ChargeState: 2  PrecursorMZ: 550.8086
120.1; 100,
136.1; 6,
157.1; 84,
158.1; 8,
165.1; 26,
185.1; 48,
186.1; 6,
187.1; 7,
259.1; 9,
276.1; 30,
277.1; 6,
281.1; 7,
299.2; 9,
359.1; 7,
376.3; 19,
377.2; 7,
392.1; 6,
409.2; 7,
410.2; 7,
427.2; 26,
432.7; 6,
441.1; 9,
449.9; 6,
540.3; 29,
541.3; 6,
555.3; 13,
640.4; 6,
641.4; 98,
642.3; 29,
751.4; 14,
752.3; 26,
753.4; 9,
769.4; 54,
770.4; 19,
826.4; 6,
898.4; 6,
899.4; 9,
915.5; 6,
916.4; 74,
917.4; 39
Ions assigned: F immonium 120.1 | a2 157.1 | y1 or b2 185.1 | y2-18 281.1 | y2 299.2 | y6-18(2+) 376.3 | y3-18 409.2 | y3 427.2 | y4 540.3 | y4 isotope 541.3 | y5 641.4 | y5 isotope 642.3 | y6-18 751.4 | y6-17 752.3 | y6-17 isotope 753.4 | y6 769.4 | y6 isotope 770.4 | b8-17 or y7-17 899.4 | y7 916.4 | y7 isotope 917.4
Top candidate: AIFQTIQNR(+10.01)
Reliability: 0.99
Elemental formula: C42[13C]6H79N11[15N]4O14
Error: +1.2 ppm
Explained intensity: 80%
Bond coverage: 6 of 8
Organism: Homo sapiens
Neutral mass: 1099.603 Da

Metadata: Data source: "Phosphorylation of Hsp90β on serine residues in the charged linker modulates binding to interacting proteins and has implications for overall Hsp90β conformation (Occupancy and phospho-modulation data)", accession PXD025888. The sample under study is from Homo sapiens. Which instrument? Orbitrap Fusion. Fragment tolerance: 0.5 m/z.